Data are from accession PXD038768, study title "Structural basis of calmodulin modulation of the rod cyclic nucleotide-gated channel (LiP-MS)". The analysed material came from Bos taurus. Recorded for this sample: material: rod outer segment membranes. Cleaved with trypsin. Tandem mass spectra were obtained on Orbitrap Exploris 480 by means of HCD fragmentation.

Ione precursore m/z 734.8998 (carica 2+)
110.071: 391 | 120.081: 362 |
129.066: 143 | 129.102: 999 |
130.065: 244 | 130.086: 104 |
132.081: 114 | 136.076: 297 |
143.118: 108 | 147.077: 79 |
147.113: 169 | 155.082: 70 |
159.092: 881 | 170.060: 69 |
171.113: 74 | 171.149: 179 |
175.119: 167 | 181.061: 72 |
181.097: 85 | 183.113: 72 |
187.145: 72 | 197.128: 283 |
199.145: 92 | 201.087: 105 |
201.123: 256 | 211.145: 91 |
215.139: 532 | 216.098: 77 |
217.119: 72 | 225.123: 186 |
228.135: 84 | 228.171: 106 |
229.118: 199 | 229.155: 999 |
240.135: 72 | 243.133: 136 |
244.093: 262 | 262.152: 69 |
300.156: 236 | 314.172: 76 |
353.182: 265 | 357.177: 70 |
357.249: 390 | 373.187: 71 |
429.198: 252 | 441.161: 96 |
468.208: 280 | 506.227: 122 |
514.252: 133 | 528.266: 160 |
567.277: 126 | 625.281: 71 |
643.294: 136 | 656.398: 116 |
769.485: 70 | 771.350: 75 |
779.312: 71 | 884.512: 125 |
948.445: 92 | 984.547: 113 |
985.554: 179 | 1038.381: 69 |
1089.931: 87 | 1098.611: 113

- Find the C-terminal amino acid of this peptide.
  That is leucine or isoleucine (L/I).

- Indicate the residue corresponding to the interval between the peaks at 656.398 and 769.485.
  The interval measures 113.087 and matches leucine or isoleucine (L/I), residue mass 113.084.

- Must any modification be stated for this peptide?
  No, there is none to report.

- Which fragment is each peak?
  229.155 [y2] | 215.139 [a2] | 357.249 [y3] | 468.208 [b4-H2O] | 353.182 [b3-H2O] | 429.198 [internal DLAE] | 300.156 [internal DLA] | 225.123 [b2-H2O] | 243.133 [b2] | 567.277 [b5-H2O] | 884.512 [y8] | 656.398 [y6] | 1098.611 [y10] | 211.145 [y2-H2O] | 314.172 [internal LAE] | 769.485 [y7] | 357.177 [internal LQD]

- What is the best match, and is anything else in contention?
  ELQDVDLAEVKPL, secure, 99%

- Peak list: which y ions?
  y2, y3, y6, y7, y8 and y10.

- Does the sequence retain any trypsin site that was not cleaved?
  Zero.